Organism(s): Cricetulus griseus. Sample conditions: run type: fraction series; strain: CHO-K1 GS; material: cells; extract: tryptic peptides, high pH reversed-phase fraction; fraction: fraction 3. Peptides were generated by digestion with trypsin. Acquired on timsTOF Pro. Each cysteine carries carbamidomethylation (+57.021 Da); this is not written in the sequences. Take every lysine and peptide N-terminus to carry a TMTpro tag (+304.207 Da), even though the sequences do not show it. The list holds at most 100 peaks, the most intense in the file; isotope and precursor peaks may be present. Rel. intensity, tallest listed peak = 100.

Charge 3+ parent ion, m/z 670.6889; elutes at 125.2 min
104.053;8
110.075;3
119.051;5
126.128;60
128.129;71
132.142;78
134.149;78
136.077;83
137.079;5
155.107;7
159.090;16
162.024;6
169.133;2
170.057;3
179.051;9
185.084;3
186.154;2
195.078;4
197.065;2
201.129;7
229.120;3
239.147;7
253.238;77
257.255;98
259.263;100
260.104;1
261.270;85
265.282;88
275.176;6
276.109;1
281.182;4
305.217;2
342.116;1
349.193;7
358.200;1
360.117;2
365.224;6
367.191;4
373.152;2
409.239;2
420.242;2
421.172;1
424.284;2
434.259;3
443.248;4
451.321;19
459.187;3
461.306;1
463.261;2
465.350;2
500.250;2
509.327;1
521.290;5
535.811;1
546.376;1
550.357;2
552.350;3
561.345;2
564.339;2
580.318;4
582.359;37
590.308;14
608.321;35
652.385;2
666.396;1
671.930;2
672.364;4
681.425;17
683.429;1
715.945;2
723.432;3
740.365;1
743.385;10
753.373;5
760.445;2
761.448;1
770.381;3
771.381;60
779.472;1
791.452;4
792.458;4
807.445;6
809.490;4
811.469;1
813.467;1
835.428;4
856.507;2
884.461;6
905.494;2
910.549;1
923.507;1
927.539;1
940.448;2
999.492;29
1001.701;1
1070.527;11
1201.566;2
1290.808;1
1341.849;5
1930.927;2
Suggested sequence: ESSYLDAMQVMK, probability 0.99
Precursor error: -0.5 ppm
Explained intensity: 50%
Cleavages seen: 11 of 11
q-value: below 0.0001
Measured neutral mass: 2009.045 Da
Order taken from the database: none
Peak assignments: imm(M) at 104.053, tag reporter at 126.128, tag reporter at 128.129, tag reporter at 132.142, tag reporter at 134.149, imm(Y) at 136.077, imm(Y) M+1 at 137.079, b1 at 434.259, y1 at 451.321, b2 at 521.290, a3 at 580.318, y2 at 582.359, b3-H2O at 590.308, b3 at 608.321, y3 at 681.425, a4 at 743.385, b4-H2O at 753.373, b4 at 771.381, y4-NH3 at 792.458, y4 at 809.490, b5 at 884.461, y5-NH3 at 923.507, b6 at 999.492, b7 at 1070.527, b8 at 1201.566